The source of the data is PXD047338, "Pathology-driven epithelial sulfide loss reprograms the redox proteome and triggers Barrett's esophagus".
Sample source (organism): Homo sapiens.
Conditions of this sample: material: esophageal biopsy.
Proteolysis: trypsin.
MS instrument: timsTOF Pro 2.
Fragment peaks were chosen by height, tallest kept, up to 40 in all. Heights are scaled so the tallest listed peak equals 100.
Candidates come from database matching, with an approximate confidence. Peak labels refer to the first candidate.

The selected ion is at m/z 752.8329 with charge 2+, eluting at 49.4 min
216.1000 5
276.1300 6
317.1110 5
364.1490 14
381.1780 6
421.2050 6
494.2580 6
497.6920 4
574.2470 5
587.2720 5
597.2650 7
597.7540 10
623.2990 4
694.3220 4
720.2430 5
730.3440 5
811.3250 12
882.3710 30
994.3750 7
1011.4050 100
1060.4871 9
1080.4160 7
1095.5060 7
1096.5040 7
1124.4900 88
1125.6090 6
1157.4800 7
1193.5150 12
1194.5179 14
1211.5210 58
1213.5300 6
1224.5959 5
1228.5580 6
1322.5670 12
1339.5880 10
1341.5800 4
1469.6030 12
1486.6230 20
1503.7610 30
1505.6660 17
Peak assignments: y3 +SQF 381.1780, y4 +I 494.2580, y5 +E 623.2990, b3 +KYE 421.2050, b6 +EM[Oxidation]N 811.3250, b7 +A 882.3710, b8 +E 1011.4050, b9 +I 1124.4900, b10 +S 1211.5210, b11 +Q 1339.5880, y3-NH3 364.1490, b8-NH3 994.3750, b8-NH3^2 497.6920, b9-CH4SO 1060.4871, b10-H2O 1193.5150, b10-NH3 1194.5179, b10-H2O^2 597.2650, b10-NH3^2 597.7540, b11-NH3 1322.5670
Match: KYEEM[Oxidation]NAEISQF (0.99)
Mods: oxidation on M5; Elemental formula: C65H97N15O24S; Precursor error: -2.6 ppm; Bond coverage: 7 of 11; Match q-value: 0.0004; Precursor neutral mass: 1503.651 Da; Order not fixed by the main ion series: K1-E3, E4-N6